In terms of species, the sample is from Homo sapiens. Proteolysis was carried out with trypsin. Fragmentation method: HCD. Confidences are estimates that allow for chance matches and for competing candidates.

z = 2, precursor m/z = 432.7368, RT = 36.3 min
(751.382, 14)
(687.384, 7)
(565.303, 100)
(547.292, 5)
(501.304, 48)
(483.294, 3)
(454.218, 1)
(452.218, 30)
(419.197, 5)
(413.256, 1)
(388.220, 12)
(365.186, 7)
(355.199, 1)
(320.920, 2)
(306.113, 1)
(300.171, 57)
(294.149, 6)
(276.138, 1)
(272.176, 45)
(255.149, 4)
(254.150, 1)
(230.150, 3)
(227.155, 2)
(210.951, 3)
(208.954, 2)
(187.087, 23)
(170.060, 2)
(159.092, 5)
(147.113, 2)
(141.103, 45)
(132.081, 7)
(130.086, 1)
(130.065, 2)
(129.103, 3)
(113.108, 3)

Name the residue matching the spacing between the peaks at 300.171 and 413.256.
The spacing of 113.085 matches leucine or isoleucine (L/I), whose residue mass is 113.084.

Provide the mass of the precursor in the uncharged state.
M = (m/z − 1.00728) × 2 = 863.459 Da.

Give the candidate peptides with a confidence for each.
1. LWISAM(ox)K (99%)

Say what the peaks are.
147.113 -> y1+, 294.149 -> y2+, 365.186 -> y3+, 452.218 -> y4+, 565.303 -> y5+, 751.382 -> y6+, 300.171 -> b2+, 413.256 -> b3+, 129.103 -> y1-H2O+, 130.086 -> y1-NH3+, 230.150 -> y2-CH4SO+, 276.138 -> y2-H2O+, 388.220 -> y4-CH4SO+, 501.304 -> y5-CH4SO+, 547.292 -> y5-H2O+, 687.384 -> y6-CH4SO+, 272.176 -> a2+, 306.113 -> int SAM(ox), 419.197 -> int ISAM(ox), 159.092 -> Imm-W

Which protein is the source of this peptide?
Glutathione S-transferase omega-2 (GSTO2, Q9H4Y5), residues 202 to 208.

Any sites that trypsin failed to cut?
It has none.